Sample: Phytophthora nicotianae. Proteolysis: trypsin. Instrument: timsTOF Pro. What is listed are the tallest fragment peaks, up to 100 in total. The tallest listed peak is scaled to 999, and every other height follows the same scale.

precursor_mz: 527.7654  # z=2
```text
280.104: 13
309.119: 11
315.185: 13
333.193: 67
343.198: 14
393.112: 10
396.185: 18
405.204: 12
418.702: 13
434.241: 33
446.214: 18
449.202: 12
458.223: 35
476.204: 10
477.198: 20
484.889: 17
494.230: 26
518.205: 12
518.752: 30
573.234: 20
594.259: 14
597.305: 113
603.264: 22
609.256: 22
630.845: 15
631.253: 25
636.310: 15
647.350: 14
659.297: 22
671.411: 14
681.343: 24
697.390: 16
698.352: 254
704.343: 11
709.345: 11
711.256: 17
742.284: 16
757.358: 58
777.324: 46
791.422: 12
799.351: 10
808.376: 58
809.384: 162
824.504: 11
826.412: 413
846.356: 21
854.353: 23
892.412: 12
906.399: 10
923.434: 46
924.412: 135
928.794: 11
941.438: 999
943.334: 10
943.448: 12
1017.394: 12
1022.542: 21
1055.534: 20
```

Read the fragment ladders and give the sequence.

The neutral mass calculated from the precursor m/z 527.7654 and charge 2+ is 1053.516 Da.

Here is the y series, read from the C-terminus and starting from water plus a proton (19.018):
y2 333.193: +314.175 = perhaps K + W (order unknown)
y3 434.241: +101.048 = T
y4 597.305: +163.064 = Y
y5 698.352: +101.047 = T
y6 826.412: +128.060 = Q
y7 941.438: +115.026 = D
Subtract the last y ion from the whole peptide (MH+): 113.09 = L/I

Putting the steps together: LDQTYT<gap 314.175>. This is not a full sequence. Each L may be isoleucine.

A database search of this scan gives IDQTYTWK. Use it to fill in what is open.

Gap 314.175 -> WK (314.174)
Calculated mass 1053.513 Da; observed 1053.516 Da.

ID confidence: 99%
Fragment annotation: 333.19 -> y(2), 434.24 -> y(3), 597.31 -> y(4), 698.35 -> y(5), 826.41 -> y(6), 941.44 -> y(7), 458.22 -> b(4), 315.19 -> y(2)-H2O, 809.38 -> y(6)-NH3, 923.43 -> y(7)-H2O, 924.41 -> y(7)-NH3